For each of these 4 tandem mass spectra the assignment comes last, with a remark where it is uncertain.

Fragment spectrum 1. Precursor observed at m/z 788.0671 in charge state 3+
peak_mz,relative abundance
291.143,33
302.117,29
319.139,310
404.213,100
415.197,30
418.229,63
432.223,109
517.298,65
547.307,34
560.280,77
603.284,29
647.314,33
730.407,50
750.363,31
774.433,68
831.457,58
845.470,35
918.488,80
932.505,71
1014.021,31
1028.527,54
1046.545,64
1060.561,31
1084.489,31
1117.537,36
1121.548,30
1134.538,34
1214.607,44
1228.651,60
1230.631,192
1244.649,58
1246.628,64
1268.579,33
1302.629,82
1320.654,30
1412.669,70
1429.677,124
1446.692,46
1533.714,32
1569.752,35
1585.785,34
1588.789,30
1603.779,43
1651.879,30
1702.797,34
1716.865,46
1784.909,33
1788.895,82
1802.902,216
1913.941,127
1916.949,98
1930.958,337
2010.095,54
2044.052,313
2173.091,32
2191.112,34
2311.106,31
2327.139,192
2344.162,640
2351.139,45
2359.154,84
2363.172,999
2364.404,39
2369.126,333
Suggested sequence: no reliable match
Neutral mass: 2361.179 Da

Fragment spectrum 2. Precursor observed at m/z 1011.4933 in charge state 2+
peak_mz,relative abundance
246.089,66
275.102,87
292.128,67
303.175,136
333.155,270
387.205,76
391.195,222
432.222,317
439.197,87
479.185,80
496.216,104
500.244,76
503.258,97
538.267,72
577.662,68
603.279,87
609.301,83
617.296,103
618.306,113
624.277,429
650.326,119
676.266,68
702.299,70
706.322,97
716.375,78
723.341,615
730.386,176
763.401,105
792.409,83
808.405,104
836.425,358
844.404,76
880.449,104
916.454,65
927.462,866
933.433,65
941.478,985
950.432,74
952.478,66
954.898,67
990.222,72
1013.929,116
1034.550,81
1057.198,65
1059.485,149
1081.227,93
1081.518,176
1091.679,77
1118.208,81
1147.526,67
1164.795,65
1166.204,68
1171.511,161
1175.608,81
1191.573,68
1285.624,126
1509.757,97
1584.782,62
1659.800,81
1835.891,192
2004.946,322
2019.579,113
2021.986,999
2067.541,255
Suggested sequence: no reliable match
Neutral mass: 2020.972 Da

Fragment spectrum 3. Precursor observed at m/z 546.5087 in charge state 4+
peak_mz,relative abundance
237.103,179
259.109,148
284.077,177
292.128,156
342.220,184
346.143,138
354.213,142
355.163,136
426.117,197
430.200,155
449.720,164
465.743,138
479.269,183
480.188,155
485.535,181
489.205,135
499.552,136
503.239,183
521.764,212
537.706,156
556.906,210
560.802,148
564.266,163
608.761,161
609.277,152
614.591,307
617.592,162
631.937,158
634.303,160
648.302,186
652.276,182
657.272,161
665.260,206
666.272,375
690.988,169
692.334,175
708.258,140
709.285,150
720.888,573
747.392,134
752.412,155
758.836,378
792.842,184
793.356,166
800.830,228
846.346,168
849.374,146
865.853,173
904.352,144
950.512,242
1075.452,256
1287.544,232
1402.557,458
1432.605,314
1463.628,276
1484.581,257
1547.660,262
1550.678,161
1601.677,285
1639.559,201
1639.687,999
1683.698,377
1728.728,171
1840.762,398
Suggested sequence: no peptide assigned
Neutral mass: 2182.006 Da

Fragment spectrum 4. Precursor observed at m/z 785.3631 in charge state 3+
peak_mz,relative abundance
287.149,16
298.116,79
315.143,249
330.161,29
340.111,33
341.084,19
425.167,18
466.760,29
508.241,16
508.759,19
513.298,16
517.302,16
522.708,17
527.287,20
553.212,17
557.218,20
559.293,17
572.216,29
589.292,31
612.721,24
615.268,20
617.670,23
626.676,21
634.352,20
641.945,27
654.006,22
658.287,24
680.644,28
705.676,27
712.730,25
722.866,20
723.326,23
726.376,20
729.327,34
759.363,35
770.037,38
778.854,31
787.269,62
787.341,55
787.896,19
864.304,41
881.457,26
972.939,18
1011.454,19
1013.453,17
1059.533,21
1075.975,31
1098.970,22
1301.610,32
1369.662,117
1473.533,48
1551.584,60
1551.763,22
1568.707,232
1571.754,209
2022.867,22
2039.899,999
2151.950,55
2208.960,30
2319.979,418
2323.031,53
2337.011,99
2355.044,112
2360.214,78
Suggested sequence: WQPDTEEEYEDSSGNVVNKK
Assignment confidence: 25%
Runners-up: something unlisted (75%)
Neutral mass: 2353.067 Da
Fragment ions: 466.760 -> y(9)^2+, 2039.899 -> y(18), 680.644 -> y(18)^3+, 723.326 -> y(19)^3+, 315.143 -> b(2), 2022.867 -> y(18)-NH3, 1011.454 -> y(18)-H2O^2+, 1075.975 -> y(19)-NH3^2+, 298.116 -> b(2)-NH3, 287.149 -> a(2), 572.216 -> PDTEE internal

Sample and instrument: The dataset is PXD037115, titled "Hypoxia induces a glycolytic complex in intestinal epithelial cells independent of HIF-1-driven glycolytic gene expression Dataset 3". Sample species: Homo sapiens. The study asks how hypoxia promotes glycolysis beyond HIF-1-driven transcription of glycolytic enzymes. Rate-limiting glycolytic enzymes were immunoprecipitated from Caco-2 intestinal epithelial cells kept in normoxia or hypoxia (1% O2), and their interactomes were analysed by mass spectrometry. Digestion enzyme: trypsin. Data were collected on Q Exactive. Processing: isotope clusters collapsed and converted to charge 1; other peaks left as measured.